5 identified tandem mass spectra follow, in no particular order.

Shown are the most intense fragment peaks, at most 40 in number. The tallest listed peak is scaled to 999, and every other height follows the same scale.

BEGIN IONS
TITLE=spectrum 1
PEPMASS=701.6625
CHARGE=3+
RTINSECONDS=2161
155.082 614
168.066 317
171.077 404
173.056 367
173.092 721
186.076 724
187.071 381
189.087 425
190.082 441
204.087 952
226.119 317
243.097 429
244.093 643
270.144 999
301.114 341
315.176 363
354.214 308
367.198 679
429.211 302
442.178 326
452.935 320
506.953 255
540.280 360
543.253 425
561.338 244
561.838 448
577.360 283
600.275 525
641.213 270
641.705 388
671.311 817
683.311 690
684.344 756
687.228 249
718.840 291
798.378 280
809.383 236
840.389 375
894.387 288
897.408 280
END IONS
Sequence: DGQPGAKGEPGDAGAKGDAGPPGP
Estimated confidence: 0.90
Modifications: none
Precursor mass error: -0.4 ppm
Explained intensity: 34%
Taxon: Homo sapiens
Neutral mass: 2101.966 Da
Peak annotations: 155.082 -> y2-H2O, 173.056 -> b2, 173.092 -> y2, 226.119 -> int(PGA), 244.093 -> int(GDA), 270.144 -> y3, 301.114 -> b3, 354.214 -> int(PGAK), 367.198 -> y4, 540.280 -> int(PGAKGE), 718.840 -> b16²⁺, 840.389 -> b9

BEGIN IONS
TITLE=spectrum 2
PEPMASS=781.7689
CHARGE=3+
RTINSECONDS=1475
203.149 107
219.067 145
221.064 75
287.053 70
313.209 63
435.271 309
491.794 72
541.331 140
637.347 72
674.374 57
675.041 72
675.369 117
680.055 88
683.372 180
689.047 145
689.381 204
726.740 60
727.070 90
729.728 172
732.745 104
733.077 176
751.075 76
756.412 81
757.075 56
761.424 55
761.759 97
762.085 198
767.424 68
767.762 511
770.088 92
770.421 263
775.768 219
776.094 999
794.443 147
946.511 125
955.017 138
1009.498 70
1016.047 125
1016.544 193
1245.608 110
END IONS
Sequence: RRGEKELLVPRSSTSPDRIF
Estimated confidence: 0.90
Modifications: none
Precursor mass error: +1.3 ppm
Explained intensity: 44%
Taxon: Homo sapiens
Neutral mass: 2342.285 Da
Peak annotations: 313.209 -> b2, 435.271 -> y3, 491.794 -> b8²⁺, 541.331 -> b9²⁺, 756.412 -> b6, 775.768 -> parent-H2O³⁺, 776.094 -> parent-NH3³⁺, 794.443 -> y14²⁺, 946.511 -> b17-NH3²⁺, 955.017 -> b17²⁺, 1009.498 -> y9, 1016.047 -> y18²⁺, 1016.544 -> y18²⁺ 13C

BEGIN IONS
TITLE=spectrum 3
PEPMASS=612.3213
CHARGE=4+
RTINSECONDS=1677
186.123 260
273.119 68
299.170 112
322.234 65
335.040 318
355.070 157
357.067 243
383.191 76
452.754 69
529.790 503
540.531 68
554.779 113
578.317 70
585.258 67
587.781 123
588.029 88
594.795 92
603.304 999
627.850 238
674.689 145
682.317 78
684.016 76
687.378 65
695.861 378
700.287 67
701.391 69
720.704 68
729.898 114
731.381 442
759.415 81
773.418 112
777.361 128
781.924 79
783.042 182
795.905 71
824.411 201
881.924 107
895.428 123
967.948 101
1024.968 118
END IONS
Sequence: YTRDRLVPGPVFGSKDNFHGLA
Estimated confidence: 0.90
Modifications: none
Precursor mass error: +0.3 ppm
Explained intensity: 21%
Taxon: Homo sapiens
Neutral mass: 2445.256 Da
Peak annotations: 452.754 -> b7²⁺, 529.790 -> b9²⁺, 578.317 -> b10²⁺, 587.781 -> y11-H2O²⁺, 627.850 -> b11²⁺, 684.016 -> b18³⁺, 701.391 -> b12²⁺, 729.898 -> b13²⁺, 773.418 -> b14²⁺

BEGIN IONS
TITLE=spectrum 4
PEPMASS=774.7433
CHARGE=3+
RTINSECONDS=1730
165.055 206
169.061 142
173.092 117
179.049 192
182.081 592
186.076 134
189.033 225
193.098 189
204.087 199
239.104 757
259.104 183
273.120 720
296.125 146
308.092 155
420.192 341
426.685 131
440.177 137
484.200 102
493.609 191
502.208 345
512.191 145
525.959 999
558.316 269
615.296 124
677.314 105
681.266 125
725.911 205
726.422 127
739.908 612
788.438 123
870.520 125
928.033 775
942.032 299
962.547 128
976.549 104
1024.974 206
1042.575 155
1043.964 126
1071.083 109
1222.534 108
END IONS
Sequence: DKKREEAPSLRPAPPPISGGGY
Estimated confidence: 0.90
Modifications: none
Precursor mass error: -2.0 ppm
Explained intensity: 32%
Taxon: Homo sapiens
Neutral mass: 2321.208 Da
Peak annotations: 182.081 -> y1, 239.104 -> y2, 259.104 -> int(SGGG), 296.125 -> y3, 440.177 -> y5, 739.908 -> b13²⁺, 788.438 -> b14²⁺, 942.032 -> b17²⁺, 976.549 -> b18-H2O²⁺, 1042.575 -> b20²⁺, 1071.083 -> b21²⁺

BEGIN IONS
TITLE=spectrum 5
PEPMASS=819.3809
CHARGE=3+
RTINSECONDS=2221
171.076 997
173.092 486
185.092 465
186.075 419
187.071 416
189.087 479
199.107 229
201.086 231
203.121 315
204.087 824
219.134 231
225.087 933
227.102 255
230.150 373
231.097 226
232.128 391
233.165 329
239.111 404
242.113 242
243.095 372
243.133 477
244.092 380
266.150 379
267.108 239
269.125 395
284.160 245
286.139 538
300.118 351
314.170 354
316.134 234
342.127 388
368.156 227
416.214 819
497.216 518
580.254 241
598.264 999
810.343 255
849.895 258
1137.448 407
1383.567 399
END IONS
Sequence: MVEHTPDEESIDWTKIEPSVN
Estimated confidence: 0.90
Modifications: none
Precursor mass error: -0.2 ppm
Explained intensity: 33%
Taxon: Homo sapiens
Neutral mass: 2455.121 Da
Peak annotations: 203.121 -> a2, 232.128 -> y2, 266.150 -> int(PSV-H2O), 284.160 -> int(PSV), 342.127 -> int(PDE), 368.156 -> int(EHT), 416.214 -> y4, 497.216 -> b4, 580.254 -> b5-H2O, 598.264 -> b5, 810.343 -> b7, 1137.448 -> b10-H2O, 1383.567 -> b12

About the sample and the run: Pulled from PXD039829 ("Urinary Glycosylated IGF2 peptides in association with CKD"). Derived from Homo sapiens. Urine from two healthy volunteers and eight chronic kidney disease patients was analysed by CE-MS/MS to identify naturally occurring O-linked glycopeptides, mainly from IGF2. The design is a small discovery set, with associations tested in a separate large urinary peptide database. These are peptides measured without any protease digest.